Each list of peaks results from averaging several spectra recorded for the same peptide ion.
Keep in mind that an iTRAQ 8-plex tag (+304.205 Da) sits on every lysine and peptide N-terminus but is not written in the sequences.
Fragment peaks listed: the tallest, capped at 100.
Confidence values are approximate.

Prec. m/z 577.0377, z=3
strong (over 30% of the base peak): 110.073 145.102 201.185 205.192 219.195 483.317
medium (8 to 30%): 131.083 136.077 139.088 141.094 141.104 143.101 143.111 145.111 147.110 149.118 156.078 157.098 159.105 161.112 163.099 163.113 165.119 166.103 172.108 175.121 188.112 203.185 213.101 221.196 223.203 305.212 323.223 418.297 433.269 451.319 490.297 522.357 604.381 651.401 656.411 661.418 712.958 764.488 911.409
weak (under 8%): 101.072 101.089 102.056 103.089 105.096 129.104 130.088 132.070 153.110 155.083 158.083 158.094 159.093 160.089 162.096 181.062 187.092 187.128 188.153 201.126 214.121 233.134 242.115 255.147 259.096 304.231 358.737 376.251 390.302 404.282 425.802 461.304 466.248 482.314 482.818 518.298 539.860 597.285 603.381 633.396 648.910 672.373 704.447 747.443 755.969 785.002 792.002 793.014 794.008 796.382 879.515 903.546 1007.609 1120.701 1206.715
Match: IKDIEAK, probability 0.99
Formula: C57[13C]21H137N18[15N]3O21; Calculated monoisotopic mass: 1728.0913 Da; Backbone bonds with an ion: 6 of 6; Protein match: Transcription elongation factor GreA (greA, P0A6W5); Protein's organism: Escherichia coli; Residues whose order the peaks leave open: none
Marked peaks:
| m/z | ion |
|---|---|
| 102.056 | Imm-E |
| 305.212 | intact tag |
| 390.302 | a1 |
| 418.297 | b1 |
| 425.802 | b2++ |
| 451.319 | y1 |
| 483.317 | b3++ |
| 522.357 | y2 |
| 539.860 | b4++ |
| 604.381 | b5++ |
| 633.396 | y3-H2O |
| 651.401 | y3 |
| 656.411 | y6++ |
| 764.488 | y4 |
| 879.515 | y5 |

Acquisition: Species sampled: Escherichia coli. Acquired with HCD fragmentation.